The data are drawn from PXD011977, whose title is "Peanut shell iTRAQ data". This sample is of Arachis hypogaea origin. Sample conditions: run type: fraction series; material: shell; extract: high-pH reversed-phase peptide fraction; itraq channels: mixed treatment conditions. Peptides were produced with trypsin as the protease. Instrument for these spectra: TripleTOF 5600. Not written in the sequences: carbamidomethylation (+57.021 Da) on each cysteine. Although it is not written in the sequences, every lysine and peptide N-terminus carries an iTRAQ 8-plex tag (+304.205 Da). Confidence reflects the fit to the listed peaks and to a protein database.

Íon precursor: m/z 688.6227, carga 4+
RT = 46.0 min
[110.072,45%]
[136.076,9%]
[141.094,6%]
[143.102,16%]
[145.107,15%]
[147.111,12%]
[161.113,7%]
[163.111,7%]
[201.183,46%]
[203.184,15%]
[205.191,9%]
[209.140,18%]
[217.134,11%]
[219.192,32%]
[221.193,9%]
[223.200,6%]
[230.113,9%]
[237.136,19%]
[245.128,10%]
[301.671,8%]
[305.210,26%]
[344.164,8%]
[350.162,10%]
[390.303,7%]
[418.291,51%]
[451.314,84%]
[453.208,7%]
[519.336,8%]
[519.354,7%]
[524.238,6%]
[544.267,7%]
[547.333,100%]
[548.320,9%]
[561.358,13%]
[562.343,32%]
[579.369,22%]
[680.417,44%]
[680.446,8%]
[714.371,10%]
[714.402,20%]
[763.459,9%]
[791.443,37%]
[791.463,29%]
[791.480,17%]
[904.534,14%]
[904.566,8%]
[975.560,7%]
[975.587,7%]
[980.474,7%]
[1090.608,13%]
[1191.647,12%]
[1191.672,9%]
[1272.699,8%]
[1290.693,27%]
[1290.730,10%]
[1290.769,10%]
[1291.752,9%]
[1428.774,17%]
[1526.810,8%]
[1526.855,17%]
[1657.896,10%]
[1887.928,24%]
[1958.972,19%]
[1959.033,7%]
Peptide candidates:
1. LEPFIADTVHVMN[+0.9840]DAITQK: 0.60
2. LEPFIADTVHVMNDAITQK as its M+1 isotope: 0.30
Annotated peaks (top candidate):
m/z 110.072: imm. H
m/z 230.113: internal-TQ
m/z 245.128: internal-PF
m/z 305.210: whole tag
m/z 390.303: a1
m/z 418.291: b1
m/z 451.314: y1
m/z 453.208: internal-DTVH
m/z 519.336: a2
m/z 547.333: b2
m/z 561.358: y2-H2O
m/z 562.343: y2-NH3
m/z 579.369: y2
m/z 680.417: y3
m/z 714.402: b10 2+
m/z 763.459: a4
m/z 791.463: b4
m/z 904.534: b5
m/z 975.587: b6
m/z 1090.608: b7
m/z 1191.647: b8
m/z 1272.699: b9-H2O
m/z 1290.730: b9
m/z 1526.855: b11
m/z 1657.896: b12
m/z 1887.928: b14
m/z 1958.972: b15